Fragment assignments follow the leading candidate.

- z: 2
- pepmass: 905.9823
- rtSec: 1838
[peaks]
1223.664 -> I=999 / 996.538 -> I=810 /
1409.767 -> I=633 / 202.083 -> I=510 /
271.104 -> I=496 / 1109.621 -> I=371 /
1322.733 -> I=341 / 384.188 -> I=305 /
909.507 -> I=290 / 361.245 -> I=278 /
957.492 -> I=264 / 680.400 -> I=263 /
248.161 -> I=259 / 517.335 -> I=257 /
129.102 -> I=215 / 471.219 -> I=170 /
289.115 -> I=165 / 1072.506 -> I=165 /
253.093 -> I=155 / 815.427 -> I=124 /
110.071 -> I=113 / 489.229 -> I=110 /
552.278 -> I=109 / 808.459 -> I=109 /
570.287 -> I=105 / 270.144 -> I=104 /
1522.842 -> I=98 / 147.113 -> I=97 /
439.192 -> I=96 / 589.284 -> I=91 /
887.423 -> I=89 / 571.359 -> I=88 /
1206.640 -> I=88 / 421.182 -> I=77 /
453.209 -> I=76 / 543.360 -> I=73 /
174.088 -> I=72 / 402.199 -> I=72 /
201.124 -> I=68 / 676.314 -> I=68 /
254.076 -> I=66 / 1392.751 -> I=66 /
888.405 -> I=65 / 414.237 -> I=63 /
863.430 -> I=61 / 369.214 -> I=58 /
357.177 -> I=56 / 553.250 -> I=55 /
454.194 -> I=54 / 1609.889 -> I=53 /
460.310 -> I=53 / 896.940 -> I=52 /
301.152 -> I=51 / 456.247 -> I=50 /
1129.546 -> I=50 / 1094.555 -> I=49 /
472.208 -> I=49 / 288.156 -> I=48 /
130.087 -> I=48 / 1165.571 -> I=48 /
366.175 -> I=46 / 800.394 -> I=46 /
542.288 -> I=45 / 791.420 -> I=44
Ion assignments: 147.113 [y1 +K] | 248.161 [y2 +T] | 361.245 [y3 +I] | 460.310 [y4 +V] | 517.335 [y5 +G] | 680.400 [y6 +Y] | 808.459 [y7 +Q] | 909.507 [y8 +T] | 996.538 [y9 +S] | 1109.621 [y10 +L] | 1223.664 [y11 +N] | 1322.733 [y12 +V] | 1409.767 [y13 +S] | 1522.842 [y14 +L] | 1609.889 [y15 +S] | 202.083 [b2 +NS] | 289.115 [b3 +S] | 402.199 [b4 +L] | 489.229 [b5 +S] | 815.427 [b8 +VNL] | 129.102 [y1-H2O] | 130.087 [y1-NH3] | 1206.640 [y11-NH3] | 1392.751 [y13-NH3] | 271.104 [b3-H2O] | 384.188 [b4-H2O] | 471.219 [b5-H2O] | 472.208 [b5-NH3] | 570.287 [b6-H2O] | 174.088 [a2] | 201.124 [int SL] | 270.144 [int SSL-H2O] | 288.156 [int SSL] | 301.152 [int SVN] | 414.237 [int LSVN]
Peptide candidates:
1) NSSLSVNLSTQYGVITK - 0.99
Mods: none; Molecular formula: C78H131N21O28; Calculated monoisotopic mass: 1809.9472 Da; Matched intensity: 77%; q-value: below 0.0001; Taxon: Cellulophaga lytica; Measured neutral mass: 1809.950 Da; Residues the ladder does not order: N1-S2

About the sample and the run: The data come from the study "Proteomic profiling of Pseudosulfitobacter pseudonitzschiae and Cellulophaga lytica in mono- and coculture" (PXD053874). Organisms in this study: Cellulophaga lytica and Pseudosulfitobacter pseudonitzschiae. Sample conditions: material: cells from agar colonies; medium: RMAR agar (1.2% agar). Proteins were digested with trypsin. Acquisition: HCD on Orbitrap Exploris 480.